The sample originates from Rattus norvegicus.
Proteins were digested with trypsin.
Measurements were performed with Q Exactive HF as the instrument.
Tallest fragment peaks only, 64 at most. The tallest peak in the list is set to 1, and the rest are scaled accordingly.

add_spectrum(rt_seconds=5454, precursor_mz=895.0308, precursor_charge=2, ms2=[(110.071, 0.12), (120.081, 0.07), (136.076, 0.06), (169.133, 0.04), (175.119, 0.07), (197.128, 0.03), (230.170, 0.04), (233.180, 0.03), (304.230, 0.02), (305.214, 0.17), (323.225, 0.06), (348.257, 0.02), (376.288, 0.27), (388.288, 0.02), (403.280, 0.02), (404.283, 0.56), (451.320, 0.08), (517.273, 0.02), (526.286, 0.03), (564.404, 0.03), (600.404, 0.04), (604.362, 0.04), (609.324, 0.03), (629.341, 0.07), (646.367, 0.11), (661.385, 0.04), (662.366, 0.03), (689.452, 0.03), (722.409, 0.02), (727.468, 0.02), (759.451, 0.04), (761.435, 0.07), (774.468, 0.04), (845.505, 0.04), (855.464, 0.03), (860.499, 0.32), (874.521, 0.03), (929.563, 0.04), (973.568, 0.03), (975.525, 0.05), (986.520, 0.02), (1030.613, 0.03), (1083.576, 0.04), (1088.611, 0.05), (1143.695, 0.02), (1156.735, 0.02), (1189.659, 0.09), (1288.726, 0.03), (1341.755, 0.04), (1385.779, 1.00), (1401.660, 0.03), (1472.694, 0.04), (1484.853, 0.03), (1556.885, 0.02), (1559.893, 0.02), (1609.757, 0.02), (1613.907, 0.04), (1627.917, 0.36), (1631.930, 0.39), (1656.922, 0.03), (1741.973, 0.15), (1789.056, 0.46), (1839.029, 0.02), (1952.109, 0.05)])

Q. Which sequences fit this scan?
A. [+304.2071]-VPVTLDTIPVFQR
Estimated probability: 99%

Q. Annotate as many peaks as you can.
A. 120.081 imm. F; 169.133 int(PV-CO); 175.119 y1+; 197.128 int(PV); 305.214 intact tag; 376.288 a1+; 404.283 b1+; 526.286 int(PVTLD); 600.404 b3+; 629.341 y5-NH3+; 646.367 y5+; 759.451 y6+; 860.499 y7+; 929.563 b6+; 975.525 y8+; 1030.613 b7+; 1088.611 y9+; 1143.695 b8+; 1189.659 y10+; 1288.726 y11+; 1385.779 y12+; 1789.056 parent+

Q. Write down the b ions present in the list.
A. b1, b3, b6, b7 and b8.